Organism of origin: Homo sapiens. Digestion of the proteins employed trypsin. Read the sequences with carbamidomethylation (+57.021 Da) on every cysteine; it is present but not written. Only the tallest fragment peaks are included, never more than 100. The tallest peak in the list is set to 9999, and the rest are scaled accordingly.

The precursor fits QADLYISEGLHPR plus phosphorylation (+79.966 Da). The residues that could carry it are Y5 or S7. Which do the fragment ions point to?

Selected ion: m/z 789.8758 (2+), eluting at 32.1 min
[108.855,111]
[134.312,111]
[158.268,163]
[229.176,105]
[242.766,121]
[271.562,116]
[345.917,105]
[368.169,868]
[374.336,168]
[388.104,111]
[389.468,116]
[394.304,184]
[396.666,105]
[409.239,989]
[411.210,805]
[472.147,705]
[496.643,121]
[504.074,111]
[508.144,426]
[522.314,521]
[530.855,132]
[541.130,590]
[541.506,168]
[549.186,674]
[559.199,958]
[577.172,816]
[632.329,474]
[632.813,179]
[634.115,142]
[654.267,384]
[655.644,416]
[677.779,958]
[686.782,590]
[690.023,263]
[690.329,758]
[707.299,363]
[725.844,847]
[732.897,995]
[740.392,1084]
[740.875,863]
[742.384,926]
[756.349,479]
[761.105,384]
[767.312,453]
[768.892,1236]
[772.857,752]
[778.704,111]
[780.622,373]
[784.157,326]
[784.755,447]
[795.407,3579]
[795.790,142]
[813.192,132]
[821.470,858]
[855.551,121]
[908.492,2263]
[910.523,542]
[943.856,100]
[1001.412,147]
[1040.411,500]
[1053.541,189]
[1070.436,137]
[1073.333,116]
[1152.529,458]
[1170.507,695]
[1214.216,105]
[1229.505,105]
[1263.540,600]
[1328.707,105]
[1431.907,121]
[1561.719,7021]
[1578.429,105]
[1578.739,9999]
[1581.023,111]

Fits Y5, not S7: y(7) at 795.407 and y(8) at 908.492. The location is Y5: QADLY[Phospho]ISEGLHPR.

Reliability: good, 95%
Explained peaks:
409.239,y(3)
472.147,DLY[Phospho] internal
522.314,y(4)
632.813,y(10)++
690.329,y(11)++
725.844,y(12)++
740.875,precursor-H3PO4++
767.312,b(6)-NH3
795.407,y(7)
908.492,y(8)
1040.411,b(9)-NH3
1170.507,b(10)
1578.739,precursor